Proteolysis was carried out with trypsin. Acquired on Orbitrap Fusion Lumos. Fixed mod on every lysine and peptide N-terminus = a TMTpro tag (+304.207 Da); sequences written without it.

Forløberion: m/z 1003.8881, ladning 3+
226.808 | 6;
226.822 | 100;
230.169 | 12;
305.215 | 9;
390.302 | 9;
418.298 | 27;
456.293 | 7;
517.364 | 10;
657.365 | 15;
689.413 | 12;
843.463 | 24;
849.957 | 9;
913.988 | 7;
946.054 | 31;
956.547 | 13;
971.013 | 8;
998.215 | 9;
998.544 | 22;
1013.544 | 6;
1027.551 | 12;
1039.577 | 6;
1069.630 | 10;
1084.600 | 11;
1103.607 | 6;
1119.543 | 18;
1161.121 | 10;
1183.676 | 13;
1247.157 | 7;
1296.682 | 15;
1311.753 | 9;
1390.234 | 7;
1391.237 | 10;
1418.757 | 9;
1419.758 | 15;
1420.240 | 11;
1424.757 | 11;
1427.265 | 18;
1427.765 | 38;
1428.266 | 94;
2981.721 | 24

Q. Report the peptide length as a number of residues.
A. Residue count: 22.

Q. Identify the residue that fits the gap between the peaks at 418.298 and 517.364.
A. The gap equals 99.066 and corresponds to valine (V), which has a residue mass of 99.068.

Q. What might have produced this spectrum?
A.
  IVGDDEADFKQNLISVNSPIAR | 99%

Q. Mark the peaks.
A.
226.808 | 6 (?);
226.822 | 100 (?);
230.169 | 12 (?);
305.215 | 9 (cleaved tag);
390.302 | 9 (a1);
418.298 | 27 (b1);
456.293 | 7 (y4);
517.364 | 10 (b2);
657.365 | 15 (y6);
689.413 | 12 (b4);
843.463 | 24 (y8);
849.957 | 9 (b10^2);
913.988 | 7 (b11^2);
946.054 | 31 (y14^2);
956.547 | 13 (y9);
971.013 | 8 (b12^2);
998.215 | 9 (precursor-NH3^3);
998.544 | 22 (precursor-NH3^3 isotope);
1013.544 | 6 (?);
1027.551 | 12 (b13^2);
1039.577 | 6 (?);
1069.630 | 10 (y10);
1084.600 | 11 (?);
1103.607 | 6 (y17^2);
1119.543 | 18 (b8);
1161.121 | 10 (y18^2);
1183.676 | 13 (y11);
1247.157 | 7 (?);
1296.682 | 15 (y21^2);
1311.753 | 9 (?);
1390.234 | 7 (?);
1391.237 | 10 (?);
1418.757 | 9 (?);
1419.758 | 15 (?);
1420.240 | 11 (?);
1424.757 | 11 (?);
1427.265 | 18 (?);
1427.765 | 38 (?);
1428.266 | 94 (?);
2981.721 | 24 (?)

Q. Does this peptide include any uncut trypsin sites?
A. Missed cleavage count: 1; located after K10.

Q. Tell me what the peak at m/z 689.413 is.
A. The ion b4 gives the peak at m/z 689.413; it corresponds to the first 4 residues (IVGD), charge 1+.